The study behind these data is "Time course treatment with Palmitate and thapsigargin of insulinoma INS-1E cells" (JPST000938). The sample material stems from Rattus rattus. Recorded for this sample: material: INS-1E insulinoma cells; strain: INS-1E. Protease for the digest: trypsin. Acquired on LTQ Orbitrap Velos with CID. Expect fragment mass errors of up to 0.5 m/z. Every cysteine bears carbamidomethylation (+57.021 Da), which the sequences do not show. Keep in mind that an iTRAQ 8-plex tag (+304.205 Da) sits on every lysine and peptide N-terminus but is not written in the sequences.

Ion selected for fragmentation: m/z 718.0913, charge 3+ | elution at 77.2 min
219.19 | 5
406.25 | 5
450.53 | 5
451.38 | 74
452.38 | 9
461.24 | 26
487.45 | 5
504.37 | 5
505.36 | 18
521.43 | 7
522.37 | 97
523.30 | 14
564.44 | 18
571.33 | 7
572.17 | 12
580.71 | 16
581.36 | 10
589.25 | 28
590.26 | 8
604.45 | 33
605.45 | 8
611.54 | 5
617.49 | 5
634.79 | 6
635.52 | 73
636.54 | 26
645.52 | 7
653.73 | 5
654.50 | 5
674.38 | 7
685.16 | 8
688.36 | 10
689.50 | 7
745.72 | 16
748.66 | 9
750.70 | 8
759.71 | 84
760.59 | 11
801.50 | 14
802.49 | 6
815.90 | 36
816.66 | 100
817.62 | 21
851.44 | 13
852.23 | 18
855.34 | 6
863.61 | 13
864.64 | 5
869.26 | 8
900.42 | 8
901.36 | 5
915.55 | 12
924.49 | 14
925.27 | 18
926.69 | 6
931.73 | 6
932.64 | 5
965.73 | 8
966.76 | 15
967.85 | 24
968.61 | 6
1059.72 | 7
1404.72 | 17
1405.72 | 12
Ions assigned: 451.38 y1 +K | 522.37 y2 +A | 635.52 y3 +L | 748.66 y4 +I | 863.61 y5 +D | 611.54 y8++ +QTE | 406.25 b1 +T | 505.36 b2 +V | 604.45 b3 +V | 931.73 b6 +LVD | 1059.72 b7 +Q | 580.71 b8++ +T | 645.52 b9++ +E | 1404.72 b10 +D | 759.71 b11++ +I | 815.90 b12++ +L | 851.44 b13++ +A | 504.37 y2-H2O | 617.49 y3-H2O | 487.45 b2-H2O | 521.43 b7-H2O++ | 572.17 b8-H2O++ | 750.70 b11-H2O++ | 452.38 y1 iso1 | 523.30 y2 iso1 | 605.45 b3 iso1 | 636.54 y3 iso1 | 864.64 y5 iso1 | 1405.72 b10 iso1
Call: TVVLVDQTEDILAK
Confidence: high
Other candidates: none close
Modified residues: only the fixed ones
Elemental formula: C82[13C]14H166N22[15N]2O30
Explained intensity: 57%
Backbone bonds with an ion: 11 of 13
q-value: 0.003
Protein match: Hydroxyacyl-coenzyme A dehydrogenase, mitochondrial (Hadh, Q9WVK7)
Neutral mass: 2151.252 Da
Order taken from the database: L4-D6